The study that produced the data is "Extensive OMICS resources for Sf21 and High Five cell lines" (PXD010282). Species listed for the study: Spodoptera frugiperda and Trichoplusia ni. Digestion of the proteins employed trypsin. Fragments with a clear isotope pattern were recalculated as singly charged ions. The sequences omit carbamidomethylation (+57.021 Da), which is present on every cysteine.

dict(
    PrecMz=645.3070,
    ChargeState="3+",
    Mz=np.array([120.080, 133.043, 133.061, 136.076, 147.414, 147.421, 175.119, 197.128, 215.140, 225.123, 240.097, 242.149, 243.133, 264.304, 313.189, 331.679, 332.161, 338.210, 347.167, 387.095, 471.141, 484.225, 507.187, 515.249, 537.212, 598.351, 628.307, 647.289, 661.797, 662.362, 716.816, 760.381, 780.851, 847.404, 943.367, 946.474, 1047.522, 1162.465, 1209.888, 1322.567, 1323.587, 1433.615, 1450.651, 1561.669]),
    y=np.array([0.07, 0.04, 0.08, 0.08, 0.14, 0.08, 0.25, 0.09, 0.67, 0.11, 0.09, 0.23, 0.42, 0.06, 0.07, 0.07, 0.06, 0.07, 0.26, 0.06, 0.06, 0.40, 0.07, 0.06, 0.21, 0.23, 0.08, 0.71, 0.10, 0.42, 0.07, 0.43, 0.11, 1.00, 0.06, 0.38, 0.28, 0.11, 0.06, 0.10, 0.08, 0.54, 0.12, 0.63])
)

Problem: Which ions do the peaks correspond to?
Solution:
y1+ +R	175.119
y3+ +GD	347.167
y4+ +H	484.225
y5+ +Y	647.289
y6+ +L	760.381
y7+ +S	847.404
y8+ +V	946.474
y9+ +T	1047.522
y11+ +DC	1322.567
y11++	661.797
b2+ +EL	243.133
y12-NH3+	1433.615
y12-H2O++	716.816
y13-NH3+	1561.669
y13-H2O++	780.851
b2-H2O+	225.123
b3-H2O+	338.210
a2+	215.140
int(LQ)	242.149
imm(C(cam))	133.043
imm(Y)	136.076

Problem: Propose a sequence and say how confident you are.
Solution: {"ELLQQDCTVSLYHGDR": "99%"}

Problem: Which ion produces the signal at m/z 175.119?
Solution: What appears at m/z 175.119 is y1+, namely the last residue (R), charge 1+.

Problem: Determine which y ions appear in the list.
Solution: y1, y3, y4, y5, y6, y7, y8, y9 and y11.

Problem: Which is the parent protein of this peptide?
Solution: Uncharacterized protein LOC113498027 isoform X1 (LOC113506941, A0A7E5WXL0, Trichoplusia ni), residues 76 to 91; the same sequence is also encoded elsewhere (other genes: 1).

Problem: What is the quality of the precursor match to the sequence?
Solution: Referenced to the computed m/z of 645.3073, the error is -0.4 ppm.